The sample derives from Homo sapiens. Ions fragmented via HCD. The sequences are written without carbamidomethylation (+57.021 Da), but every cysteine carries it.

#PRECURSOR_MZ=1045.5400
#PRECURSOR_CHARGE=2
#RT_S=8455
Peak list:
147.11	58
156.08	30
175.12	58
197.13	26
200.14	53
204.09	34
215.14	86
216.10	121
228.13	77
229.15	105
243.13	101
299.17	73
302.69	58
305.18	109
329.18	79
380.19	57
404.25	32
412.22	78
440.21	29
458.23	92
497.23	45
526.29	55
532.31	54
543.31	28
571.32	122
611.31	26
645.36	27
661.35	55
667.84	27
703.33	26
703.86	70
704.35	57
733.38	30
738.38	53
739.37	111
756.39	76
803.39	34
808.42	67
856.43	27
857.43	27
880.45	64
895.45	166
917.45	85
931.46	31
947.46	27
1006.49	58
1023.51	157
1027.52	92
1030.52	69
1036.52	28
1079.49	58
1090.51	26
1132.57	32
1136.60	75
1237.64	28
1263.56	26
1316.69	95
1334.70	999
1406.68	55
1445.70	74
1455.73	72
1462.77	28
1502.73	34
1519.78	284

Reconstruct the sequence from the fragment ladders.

The precursor at m/z 1045.5400 with charge 2+ has a neutral mass of 2089.065 Da.

y fragments, read from the C-terminus, starting with one water and one proton (19.018):
y1 147.11: +128.09 = K
y3 305.18: +158.07 = a gap, perhaps A + S, or G + T
y4 404.25: +99.07 = V
y5 532.31: +128.06 = Q
y6 661.35: +129.04 = E
y7 808.42: +147.07 = F
y8 895.45: +87.03 = S
y9 1023.51: +128.06 = Q
y10 1136.60: +113.09 = L/I
y11 1237.64: +101.04 = T
y12 1334.70: +97.06 = P
y13 1462.77: +128.07 = Q
y14 1519.78: +57.01 = G
Intact peptide (MH+) less the final y ion: 570.29 = a stretch that the mass alone does not identify

b ions, from the N-terminus, starting at a proton (1.007):
b2 243.13: +242.12 = a gap, perhaps E + L/I, or K + N
b4 458.23: +215.10 = a gap, perhaps N + T, or Q + S
b5 571.32: +113.09 = L/I
b7 756.39: +185.07 = a gap, perhaps A + N, or G + Q

So far the sequence reads <242.12><215.10>LGQPTLQSFEQV<158.07>K, with masses in place of the unread parts. Mass does not tell L from I, so L stands for either.

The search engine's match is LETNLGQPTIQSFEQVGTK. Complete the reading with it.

- LE: calculated 242.127, observed 242.12
- TN: calculated 215.091, observed 215.10
- GT: calculated 158.069, observed 158.07
The peptide's calculated mass is 2089.069 Da.

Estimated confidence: secure
Interpreted peaks:
147.11 y_1
200.14 internal NL-CO
215.14 a_2
216.10 internal TN
228.13 internal NL
243.13 b_2
299.17 internal LGQ
305.18 y_3
329.18 internal TNL
404.25 y_4
440.21 b_4-H2O
458.23 b_4
532.31 y_5
543.31 a_5
571.32 b_5
611.31 b_6-NH3
661.35 y_6
667.84 y_12++
738.38 b_7-H2O
739.37 b_7-NH3
756.39 b_7
808.42 y_7
895.45 y_8
1006.49 y_9-NH3
1023.51 y_9
1136.60 y_10
1237.64 y_11
1316.69 y_12-H2O
1334.70 y_12
1445.70 y_13-NH3
1462.77 y_13
1502.73 y_14-NH3
1519.78 y_14